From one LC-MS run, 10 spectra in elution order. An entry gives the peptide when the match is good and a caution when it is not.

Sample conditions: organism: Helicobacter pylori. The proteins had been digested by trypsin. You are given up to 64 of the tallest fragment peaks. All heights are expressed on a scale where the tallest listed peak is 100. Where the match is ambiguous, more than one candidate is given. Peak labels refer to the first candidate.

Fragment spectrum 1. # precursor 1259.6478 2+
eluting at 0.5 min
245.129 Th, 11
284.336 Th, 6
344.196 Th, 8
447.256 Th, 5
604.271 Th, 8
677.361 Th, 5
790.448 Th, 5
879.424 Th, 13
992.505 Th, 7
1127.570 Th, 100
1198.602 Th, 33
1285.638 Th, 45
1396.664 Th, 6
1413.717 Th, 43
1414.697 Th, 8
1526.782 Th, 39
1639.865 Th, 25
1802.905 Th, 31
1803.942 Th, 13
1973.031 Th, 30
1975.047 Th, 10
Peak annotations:
m/z 245.13: int(PF)
m/z 344.20: int(PFV)
m/z 447.26: int(GLYL)
m/z 677.36: int(PFVGLY)
m/z 879.42: b8
m/z 992.51: b9
m/z 1127.57: y9
m/z 1198.60: y10
m/z 1285.64: y11
m/z 1396.66: y12-NH3
m/z 1526.78: y13
m/z 1639.87: y14
m/z 1973.03: y17
Best candidate: SDPFVGLYLLQSAPSEYVYTLR
Chance of being right: 0.90

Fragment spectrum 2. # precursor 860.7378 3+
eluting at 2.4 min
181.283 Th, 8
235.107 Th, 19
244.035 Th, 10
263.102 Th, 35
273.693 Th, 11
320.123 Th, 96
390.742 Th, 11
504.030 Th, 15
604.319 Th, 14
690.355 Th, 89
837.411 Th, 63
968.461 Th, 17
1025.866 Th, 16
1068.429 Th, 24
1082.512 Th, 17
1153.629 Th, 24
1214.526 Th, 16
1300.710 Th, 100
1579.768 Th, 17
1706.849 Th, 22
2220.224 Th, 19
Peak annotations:
m/z 690.36: y7
m/z 837.41: y8
m/z 968.46: y9
m/z 1068.43: b10
m/z 1082.51: y10
Best candidate: AFFDSNSNNALGLFNMFSGNAVSR
Chance of being right: 0.60
Other contenders: another sequence or form (prob. 0.40)

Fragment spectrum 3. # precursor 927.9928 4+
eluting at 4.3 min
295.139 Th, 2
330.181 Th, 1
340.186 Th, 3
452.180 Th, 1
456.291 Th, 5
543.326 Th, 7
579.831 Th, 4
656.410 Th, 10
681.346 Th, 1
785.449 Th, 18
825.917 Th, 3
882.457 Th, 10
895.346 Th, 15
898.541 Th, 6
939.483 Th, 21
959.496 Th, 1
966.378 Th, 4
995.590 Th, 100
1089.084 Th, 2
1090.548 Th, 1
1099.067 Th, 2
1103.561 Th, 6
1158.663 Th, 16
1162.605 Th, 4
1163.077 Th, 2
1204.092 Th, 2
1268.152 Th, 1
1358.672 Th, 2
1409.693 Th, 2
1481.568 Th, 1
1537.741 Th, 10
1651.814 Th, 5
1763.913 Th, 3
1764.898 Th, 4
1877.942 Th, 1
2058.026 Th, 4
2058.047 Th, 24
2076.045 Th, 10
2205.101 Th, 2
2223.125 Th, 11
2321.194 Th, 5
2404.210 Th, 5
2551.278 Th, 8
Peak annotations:
m/z 340.19: int(PIE)
m/z 456.29: y4
m/z 543.33: y5
m/z 579.83: y10 2+
m/z 656.41: y6
m/z 785.45: y7
m/z 825.92: b14 2+
m/z 882.46: b15 2+
m/z 898.54: y8
m/z 939.48: b16 2+
m/z 995.59: y9
m/z 1103.56: b19-NH3 2+
m/z 1158.66: y10
m/z 1409.69: b12
m/z 1537.74: b13
m/z 1763.91: b15
m/z 1877.94: b16
m/z 2058.05: b18-H2O
m/z 2076.05: b18
m/z 2205.10: b19-H2O
m/z 2223.13: b19
m/z 2551.28: b22
Best candidate: LLAEAFDHFVEHQLINPTFVTQYPIEISPLAR
Chance of being right: 0.90

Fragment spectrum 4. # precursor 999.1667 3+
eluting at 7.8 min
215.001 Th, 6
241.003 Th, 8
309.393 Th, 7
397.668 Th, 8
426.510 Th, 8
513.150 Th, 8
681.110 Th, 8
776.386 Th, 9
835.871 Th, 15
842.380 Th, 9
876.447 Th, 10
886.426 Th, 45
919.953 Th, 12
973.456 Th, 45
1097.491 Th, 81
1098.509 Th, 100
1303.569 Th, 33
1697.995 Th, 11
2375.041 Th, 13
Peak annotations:
m/z 886.43: y7
m/z 973.46: y8
m/z 1303.57: y11
Best candidate: REGVFNLLNIYM(+15.99)LLSNESPENIEER
Chance of being right: 0.60
Other contenders: another sequence or form (prob. 0.40)

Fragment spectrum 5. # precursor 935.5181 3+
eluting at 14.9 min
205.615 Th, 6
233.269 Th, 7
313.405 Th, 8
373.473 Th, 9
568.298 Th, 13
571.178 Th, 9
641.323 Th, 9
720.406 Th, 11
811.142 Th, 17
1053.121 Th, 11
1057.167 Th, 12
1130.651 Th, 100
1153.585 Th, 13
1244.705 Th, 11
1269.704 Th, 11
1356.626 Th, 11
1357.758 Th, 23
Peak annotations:
m/z 720.41: y6
m/z 1130.65: y10
m/z 1153.59: b11-H2O
m/z 1244.71: y11
m/z 1357.76: y12
Best candidate: IILHSANFSTSYILNPSLLGDILFR
Chance of being right: 0.60
Other contenders: another sequence or form (prob. 0.40)

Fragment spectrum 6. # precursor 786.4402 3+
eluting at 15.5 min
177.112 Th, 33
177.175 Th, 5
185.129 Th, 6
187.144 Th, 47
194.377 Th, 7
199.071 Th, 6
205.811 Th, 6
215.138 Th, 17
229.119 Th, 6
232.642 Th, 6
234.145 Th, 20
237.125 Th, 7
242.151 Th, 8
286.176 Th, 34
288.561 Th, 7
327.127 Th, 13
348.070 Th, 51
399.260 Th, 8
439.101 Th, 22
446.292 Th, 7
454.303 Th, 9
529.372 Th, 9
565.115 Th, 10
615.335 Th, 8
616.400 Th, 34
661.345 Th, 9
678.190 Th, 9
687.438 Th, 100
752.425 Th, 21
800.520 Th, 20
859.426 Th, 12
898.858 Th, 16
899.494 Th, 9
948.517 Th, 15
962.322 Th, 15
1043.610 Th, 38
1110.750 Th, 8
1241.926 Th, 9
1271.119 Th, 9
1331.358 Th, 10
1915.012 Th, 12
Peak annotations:
m/z 215.14: y4-NH3 2+
m/z 234.15: y2
m/z 242.15: int(IAG)
m/z 327.13: int(PND)
m/z 446.29: y4
m/z 616.40: y6
m/z 687.44: y7
m/z 752.43: b7
m/z 800.52: y8
m/z 899.49: b8
m/z 1043.61: y10
Best candidate: KIAPNDLFSQSIDQIAGLLVSK
Chance of being right: 0.90

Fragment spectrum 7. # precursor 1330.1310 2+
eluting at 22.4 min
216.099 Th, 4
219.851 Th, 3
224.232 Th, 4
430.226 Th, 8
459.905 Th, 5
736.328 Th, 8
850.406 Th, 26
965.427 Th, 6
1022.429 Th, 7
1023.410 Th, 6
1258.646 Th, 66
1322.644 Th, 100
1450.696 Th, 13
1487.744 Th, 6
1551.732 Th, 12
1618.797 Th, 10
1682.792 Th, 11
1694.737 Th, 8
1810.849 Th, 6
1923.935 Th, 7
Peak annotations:
m/z 216.10: int(TN)
m/z 736.33: b6
m/z 850.41: y7
m/z 965.43: y8
m/z 1258.65: y11-CH4SO
m/z 1322.64: y11
m/z 1450.70: y12
m/z 1487.74: y13-CH4SO
m/z 1551.73: y13
m/z 1682.79: y14
m/z 1810.85: y15
m/z 1923.94: y16
Best candidate: ITNEMFIQMTQPIFDSLM(+15.99)NVDR
Chance of being right: 0.90

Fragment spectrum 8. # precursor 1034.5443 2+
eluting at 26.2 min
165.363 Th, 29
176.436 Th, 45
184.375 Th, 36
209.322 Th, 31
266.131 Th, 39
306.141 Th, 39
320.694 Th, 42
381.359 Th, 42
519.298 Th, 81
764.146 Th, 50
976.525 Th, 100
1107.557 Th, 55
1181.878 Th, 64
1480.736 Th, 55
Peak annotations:
m/z 306.14: b3
m/z 519.30: y5
m/z 976.53: y9
m/z 1107.56: y10
Best candidate: SFALGLMQIMPFNVGPFAK
Chance of being right: 0.60
Other contenders: another sequence or form (prob. 0.40)

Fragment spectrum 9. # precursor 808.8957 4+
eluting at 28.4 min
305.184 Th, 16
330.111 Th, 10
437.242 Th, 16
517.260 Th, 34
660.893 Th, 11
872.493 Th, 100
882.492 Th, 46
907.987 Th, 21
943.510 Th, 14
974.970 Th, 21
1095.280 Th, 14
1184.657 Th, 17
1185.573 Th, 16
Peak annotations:
m/z 305.18: y3
m/z 517.26: y5
m/z 882.49: b8
m/z 974.97: y18 2+
m/z 1185.57: b11
Best candidate: TLLKPDDVMDGVASMIHEVGIEAM(+15.99)FPDGTK
Chance of being right: 0.35
Other contenders: TLLKPDDVMDGVASM(+15.99)IHEVGIEAMFPDGTK (prob. 0.20); another sequence or form (prob. 0.45)
The doubt is over which residue is modified.

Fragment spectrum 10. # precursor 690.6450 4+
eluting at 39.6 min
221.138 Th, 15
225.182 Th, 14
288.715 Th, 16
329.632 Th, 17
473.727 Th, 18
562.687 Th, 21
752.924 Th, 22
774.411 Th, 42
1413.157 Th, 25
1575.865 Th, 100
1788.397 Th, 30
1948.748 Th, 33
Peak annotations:
m/z 752.92: b13 2+
m/z 774.41: y7
m/z 1575.87: b14
Best candidate: ELRRPYTVAIAAYALALLGKLEGDR
Chance of being right: 0.60
Other contenders: another sequence or form (prob. 0.40)